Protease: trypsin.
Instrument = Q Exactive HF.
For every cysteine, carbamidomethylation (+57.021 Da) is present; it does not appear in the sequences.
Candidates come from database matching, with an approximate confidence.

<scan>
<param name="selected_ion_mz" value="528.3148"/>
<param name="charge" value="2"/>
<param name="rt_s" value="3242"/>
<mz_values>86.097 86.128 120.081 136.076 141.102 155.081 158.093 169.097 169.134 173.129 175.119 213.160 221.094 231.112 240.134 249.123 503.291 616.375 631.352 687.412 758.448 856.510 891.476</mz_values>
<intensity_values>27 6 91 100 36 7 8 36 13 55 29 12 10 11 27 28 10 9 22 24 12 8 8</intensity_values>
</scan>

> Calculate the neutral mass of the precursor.
In daltons, 1054.615, from (m/z − 1.00728) × 2.

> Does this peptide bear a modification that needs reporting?
No modification to report.

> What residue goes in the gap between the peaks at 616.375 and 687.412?
They sit 71.037 apart, and that matches alanine (A) (residue mass 71.037).

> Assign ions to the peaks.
{"175.12": "y1", "503.29": "y4", "616.38": "y5", "687.41": "y6", "758.45": "y7", "158.09": "y1-NH3", "173.13": "a2", "240.13": "internal PAA", "86.10": "L/I immonium"}

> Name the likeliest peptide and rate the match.
TVPAALSQLR
Est. probability: 99%